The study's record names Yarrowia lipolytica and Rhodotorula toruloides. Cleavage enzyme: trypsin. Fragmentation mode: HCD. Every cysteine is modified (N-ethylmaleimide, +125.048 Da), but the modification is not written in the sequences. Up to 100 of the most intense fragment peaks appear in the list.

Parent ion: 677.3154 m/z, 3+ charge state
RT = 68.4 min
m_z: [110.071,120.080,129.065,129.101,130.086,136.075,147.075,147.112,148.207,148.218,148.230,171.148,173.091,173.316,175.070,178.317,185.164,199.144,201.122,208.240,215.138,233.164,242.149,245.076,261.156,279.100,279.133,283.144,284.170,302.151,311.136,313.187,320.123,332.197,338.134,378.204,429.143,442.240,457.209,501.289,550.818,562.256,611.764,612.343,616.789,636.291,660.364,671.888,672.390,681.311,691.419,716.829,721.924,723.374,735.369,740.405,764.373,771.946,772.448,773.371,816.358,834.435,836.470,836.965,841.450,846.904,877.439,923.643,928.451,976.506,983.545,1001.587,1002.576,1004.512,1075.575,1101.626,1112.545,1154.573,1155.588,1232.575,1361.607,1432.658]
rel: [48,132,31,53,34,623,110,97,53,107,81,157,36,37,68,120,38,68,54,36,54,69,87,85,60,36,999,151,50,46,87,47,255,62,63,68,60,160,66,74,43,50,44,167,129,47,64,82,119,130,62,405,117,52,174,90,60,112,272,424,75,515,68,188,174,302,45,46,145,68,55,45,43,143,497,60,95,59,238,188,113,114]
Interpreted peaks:
  147.112 y1
  284.170 y2
  442.240 y4
  612.343 y6
  740.405 y7
  841.450 y8
  1004.512 y9
  1232.575 y10
  616.789 y10^2
  1361.607 y11
  681.311 y11^2
  1432.658 y12
  716.829 y12^2
  773.371 y13^2
  846.904 y14^2
  175.070 b2
  338.134 b3
  129.101 y1-H2O
  130.086 y1-NH3
  723.374 y7-NH3
  764.373 y13-H2O^2
  320.123 b3-H2O
  147.075 a2
  283.144 YF-CO internal
  311.136 YF internal
  332.197 FLA internal
  429.143 AEC internal
  110.071 immonium H
  120.080 immonium F
  136.075 immonium Y
Candidate: SSYFLAECYTQGIGTHK 99%
Formula: C91H132N22O29S; Theoretical neutral mass: 2028.9251 Da; Backbone bonds with an ion: 13 of 16; Order taken from the database: G12-I13, G14-T15